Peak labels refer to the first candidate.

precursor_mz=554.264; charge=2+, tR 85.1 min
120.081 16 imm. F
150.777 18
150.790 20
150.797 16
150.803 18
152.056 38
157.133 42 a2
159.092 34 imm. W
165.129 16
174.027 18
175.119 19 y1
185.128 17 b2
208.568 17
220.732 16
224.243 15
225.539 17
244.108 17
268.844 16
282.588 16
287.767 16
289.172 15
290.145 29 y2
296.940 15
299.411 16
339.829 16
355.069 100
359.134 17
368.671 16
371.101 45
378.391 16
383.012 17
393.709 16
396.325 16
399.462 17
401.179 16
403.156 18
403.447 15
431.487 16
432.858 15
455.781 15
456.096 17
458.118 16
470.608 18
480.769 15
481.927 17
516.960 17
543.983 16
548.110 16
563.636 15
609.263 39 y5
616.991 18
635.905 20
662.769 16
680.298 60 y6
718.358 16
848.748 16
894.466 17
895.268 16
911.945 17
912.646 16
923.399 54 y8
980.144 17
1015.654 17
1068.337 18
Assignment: ALGWAGFDDR
Est. probability: 0.99
Chemical formula: C50H70N14O15 | Matched intensity: 23% | Cleavages seen: 5 of 9 | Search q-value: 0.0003 | Measured neutral mass: 1106.513 Da | Order taken from the database: A1-L2, G3-W4, G6-D8

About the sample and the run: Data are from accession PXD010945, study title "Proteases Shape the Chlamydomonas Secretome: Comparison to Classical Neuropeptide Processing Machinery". In terms of species, the sample is from Chlamydomonas reinhardtii. The sample: material: soluble secretome of mating gametes; extract: SDS-PAGE gel slice, tryptic digest. The proteins were cleaved with trypsin. Source instrument: Orbitrap Fusion.